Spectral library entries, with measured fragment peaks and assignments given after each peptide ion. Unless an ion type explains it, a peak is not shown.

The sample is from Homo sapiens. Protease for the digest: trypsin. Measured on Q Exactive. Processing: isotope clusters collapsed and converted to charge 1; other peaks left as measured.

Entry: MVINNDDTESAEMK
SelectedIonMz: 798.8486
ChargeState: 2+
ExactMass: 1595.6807
mzs: [104.05, 129.10, 130.09, 147.11, 203.12, 231.12, 278.15, 288.12, 327.20, 344.20, 389.18, 478.23, 504.21, 565.27, 795.35, 910.38, 1025.41, 1139.46, 1236.46, 1253.48]
intensities: [18, 30, 9, 17, 100, 59, 18, 2, 3, 3, 4, 6, 3, 15, 9, 15, 11, 9, 4, 10]
annotation: ["imm. M", "y1-H2O", "y1-NH3", "y1", "a2", "b2", "y2", "internal ESA", "internal VIN", "b3", "y3-H2O", "y4", "y9-H2O++", "y5", "y7", "y8", "y9", "y10", "y11-NH3", "y11"]
Confidence: 99%

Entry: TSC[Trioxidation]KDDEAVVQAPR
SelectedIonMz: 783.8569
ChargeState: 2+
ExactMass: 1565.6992
mzs: [101.07, 112.09, 158.09, 161.09, 169.10, 175.12, 189.09, 254.16, 255.15, 272.17, 280.10, 326.18, 327.20, 343.21, 359.16, 395.12, 453.26, 454.24, 468.17, 471.27, 510.15, 565.19, 570.34, 583.20, 698.23, 740.44, 809.27, 827.27, 851.47, 869.48, 984.51, 1099.54, 1227.64]
intensities: [4, 2, 3, 1, 2, 28, 2, 2, 8, 100, 8, 3, 2, 26, 2, 4, 3, 3, 2, 26, 4, 1, 61, 4, 4, 29, 3, 2, 3, 12, 6, 13, 10]
annotation: ["imm. Q", "imm. R-NH3", "y1-NH3", "a2", "internal AP", "y1", "b2", "y2-H2O", "y2-NH3", "y2", "internal C[Trioxidation]K", "y3-NH3", "internal VVQ", "y3", "internal KDD", "internal C[Trioxidation]KD", "y4-H2O", "y4-NH3", "b4", "y4", "internal C[Trioxidation]KDD", "b5-H2O", "y5", "b5", "b6", "y7", "b7-H2O", "b7", "y8-H2O", "y8", "y9", "y10", "y11"]
Confidence: 90%